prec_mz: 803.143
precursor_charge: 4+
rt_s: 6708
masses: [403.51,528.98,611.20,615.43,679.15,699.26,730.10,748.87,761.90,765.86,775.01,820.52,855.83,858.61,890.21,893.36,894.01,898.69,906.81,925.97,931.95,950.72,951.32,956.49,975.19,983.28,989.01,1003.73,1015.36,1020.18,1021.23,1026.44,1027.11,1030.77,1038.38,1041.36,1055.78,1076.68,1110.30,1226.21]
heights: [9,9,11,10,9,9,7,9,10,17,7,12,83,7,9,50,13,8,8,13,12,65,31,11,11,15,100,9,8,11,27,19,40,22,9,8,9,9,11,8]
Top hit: MNNGDIDLTSDRYSMVGGNLVINNPDKQK with an M+1 precursor (0.40) or MNNGDIDLTSDRYSMVGGN(+0.98)LVINNPDKQK (0.20) or MNN(+0.98)GDIDLTSDRYSMVGGNLVINNPDKQK (0.10) or MNNGDIDLTSDRYSMVGGNLVINN(+0.98)PDKQK (0.10)
Neutral mass: 3208.543 Da (M+1 peak)
Peaks accounted for (best match): 403.51 y3, 615.43 y5, 956.49 y8, 1055.78 y9, 855.83 y23+++, 893.36 y24+++, 950.72 y26+++, 906.81 b16++, 1021.23 b19++

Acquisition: Derived from Bos taurus. Conditions of this sample: material: brain cortex; health: healthy; treatment: aged (16-24 years). Protein cleavage by trypsin. The mass spectrometer used was LTQ Orbitrap, with CID as the fragmentation method. Fragment masses are of low resolution, good to about 0.5 m/z.